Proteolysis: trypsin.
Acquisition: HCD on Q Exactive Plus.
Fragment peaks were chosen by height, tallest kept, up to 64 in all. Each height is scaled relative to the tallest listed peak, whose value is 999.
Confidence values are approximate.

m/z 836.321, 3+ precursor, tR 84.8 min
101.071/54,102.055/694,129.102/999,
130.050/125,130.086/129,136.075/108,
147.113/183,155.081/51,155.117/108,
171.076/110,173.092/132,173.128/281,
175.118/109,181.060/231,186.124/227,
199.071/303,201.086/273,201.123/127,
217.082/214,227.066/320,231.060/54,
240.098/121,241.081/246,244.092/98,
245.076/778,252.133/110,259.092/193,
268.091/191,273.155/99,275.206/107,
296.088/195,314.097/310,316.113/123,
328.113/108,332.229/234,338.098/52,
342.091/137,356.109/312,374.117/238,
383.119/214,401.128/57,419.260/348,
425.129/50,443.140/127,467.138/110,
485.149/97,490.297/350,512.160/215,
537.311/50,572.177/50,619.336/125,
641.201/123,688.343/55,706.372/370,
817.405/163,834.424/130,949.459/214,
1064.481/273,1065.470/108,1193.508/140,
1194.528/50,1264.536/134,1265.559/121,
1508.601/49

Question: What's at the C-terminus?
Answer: Lysine [K].

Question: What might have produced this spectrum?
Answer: LSS[Phospho]EDEEEDEAEDDQSEASGKK (prob. 90%); alternatively LS[Phospho]SEDEEEDEAEDDQSEASGKK (prob. 5%)
Same sequence; the site is what is uncertain.

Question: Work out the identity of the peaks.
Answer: y1 147.11, y2 275.21, y3 332.23, y4 419.26, y5 490.30, y6 619.34, y7 706.37, y8 834.42, y9 949.46, y10 1064.48, y11 1193.51, b2 201.12, y1-H2O 129.10, y1-NH3 130.09, y8-NH3 817.41, a2 173.13, internal SGK 273.16, internal DEA 316.11, internal EDE-H2O 356.11, internal EDE 374.12, Imm-Q 101.07, Imm-E 102.06

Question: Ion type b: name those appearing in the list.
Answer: b2.